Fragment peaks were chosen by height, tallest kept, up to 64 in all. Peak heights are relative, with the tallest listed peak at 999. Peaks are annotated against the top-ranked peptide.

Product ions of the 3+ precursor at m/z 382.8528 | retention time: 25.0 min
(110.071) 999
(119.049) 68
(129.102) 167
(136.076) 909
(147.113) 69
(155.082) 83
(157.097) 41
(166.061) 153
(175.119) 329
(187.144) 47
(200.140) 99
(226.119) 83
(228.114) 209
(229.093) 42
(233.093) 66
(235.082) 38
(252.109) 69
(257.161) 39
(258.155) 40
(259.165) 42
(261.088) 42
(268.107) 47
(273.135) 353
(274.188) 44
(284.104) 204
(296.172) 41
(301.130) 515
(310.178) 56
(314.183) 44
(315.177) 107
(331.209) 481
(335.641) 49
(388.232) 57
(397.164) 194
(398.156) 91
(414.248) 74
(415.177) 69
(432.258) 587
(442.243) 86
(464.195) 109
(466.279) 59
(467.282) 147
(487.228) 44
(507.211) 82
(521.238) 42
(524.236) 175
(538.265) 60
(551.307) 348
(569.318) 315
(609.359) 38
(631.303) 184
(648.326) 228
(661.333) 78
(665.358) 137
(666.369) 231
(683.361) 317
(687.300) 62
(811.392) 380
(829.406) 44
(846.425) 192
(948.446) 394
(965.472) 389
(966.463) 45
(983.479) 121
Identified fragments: 175.12 y1; 274.19 y2; 331.21 y3; 432.26 y4; 569.32 y5; 683.36 y6; 846.43 y7; 983.48 y8; 301.13 b2; 464.20 b3; 257.16 y2-NH3; 314.18 y3-NH3; 414.25 y4-H2O; 551.31 y5-H2O; 965.47 y8-H2O; 966.46 y8-NH3; 273.14 a2; 129.10 internal GV-CO; 157.10 internal GV; 252.11 internal NH; 415.18 internal HYN; 110.07 immonium H; 136.08 immonium Y
Peptide candidates:
#1 YHYNHTGVR: firm, 99%
Modifications: none
Theoretical neutral mass: 1145.5366 Da
Error: -0.1 ppm
Backbone bonds with an ion: 8 of 8
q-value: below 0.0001
Residues whose order the peaks leave open: none

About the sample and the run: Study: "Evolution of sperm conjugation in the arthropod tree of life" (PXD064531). Recorded for this sample: organism: Cuerna striata; material: spermatostyles (pooled from several males); extract: SDS-PAGE gel slice, in-gel tryptic digest; fraction: gel slice 3. Proteolysis was carried out with trypsin. Acquisition instrument: Orbitrap Fusion Lumos.